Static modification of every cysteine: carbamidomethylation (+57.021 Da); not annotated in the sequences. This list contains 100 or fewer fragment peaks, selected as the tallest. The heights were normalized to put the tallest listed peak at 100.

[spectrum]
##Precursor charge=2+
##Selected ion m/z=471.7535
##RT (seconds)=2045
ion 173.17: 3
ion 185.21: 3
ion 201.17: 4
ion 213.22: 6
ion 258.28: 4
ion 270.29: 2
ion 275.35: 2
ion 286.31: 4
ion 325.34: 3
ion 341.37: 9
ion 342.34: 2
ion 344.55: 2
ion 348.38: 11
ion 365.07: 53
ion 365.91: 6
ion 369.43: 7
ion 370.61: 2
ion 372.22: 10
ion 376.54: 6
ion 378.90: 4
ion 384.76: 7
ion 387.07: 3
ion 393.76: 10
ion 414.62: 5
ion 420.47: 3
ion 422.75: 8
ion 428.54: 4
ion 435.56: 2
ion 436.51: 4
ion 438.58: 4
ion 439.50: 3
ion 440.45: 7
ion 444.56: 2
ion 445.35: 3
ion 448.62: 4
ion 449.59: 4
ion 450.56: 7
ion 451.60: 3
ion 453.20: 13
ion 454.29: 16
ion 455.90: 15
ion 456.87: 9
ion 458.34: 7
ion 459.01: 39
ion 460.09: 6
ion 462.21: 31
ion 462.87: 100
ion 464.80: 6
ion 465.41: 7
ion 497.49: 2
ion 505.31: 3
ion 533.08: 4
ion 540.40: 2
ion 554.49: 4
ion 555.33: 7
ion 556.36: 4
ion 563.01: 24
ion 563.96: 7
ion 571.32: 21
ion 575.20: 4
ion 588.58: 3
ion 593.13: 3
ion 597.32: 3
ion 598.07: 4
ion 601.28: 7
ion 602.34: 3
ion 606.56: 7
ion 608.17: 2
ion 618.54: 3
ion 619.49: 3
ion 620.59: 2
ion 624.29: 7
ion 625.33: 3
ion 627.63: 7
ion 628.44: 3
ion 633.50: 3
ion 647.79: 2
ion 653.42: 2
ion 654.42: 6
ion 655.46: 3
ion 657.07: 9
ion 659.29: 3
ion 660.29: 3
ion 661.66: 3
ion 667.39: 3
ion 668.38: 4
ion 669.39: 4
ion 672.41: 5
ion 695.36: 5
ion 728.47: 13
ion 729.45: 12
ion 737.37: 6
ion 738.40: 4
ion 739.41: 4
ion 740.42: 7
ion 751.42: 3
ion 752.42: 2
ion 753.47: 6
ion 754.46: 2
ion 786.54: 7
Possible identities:
1) RDPDSPKK (prob. 0.55)
2) GVNTPALDR (prob. 0.05)
More than one sequence is compatible with the scan.
Neutral mass: 941.492 Da
Annotated peaks for the first candidate: 275.35 [y2], 341.37 [a3], 372.22 [y3], 393.76 [y7(2+)], 459.01 [y4], 460.09 [y4 M+1], 462.87 [p-18(2+)], 571.32 [b5], 668.38 [b6], 786.54 [y7]

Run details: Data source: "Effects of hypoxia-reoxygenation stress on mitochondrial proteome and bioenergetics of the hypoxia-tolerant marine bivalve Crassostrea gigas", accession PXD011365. Sample: Magallana gigas. Conditions of this sample: material: gill mitochondria; extract: phosphoprotein-enriched mitochondrial proteins. The peptides come from proteins digested with trypsin. Method used for fragmentation: CID. Fragment tolerance: 0.5 m/z.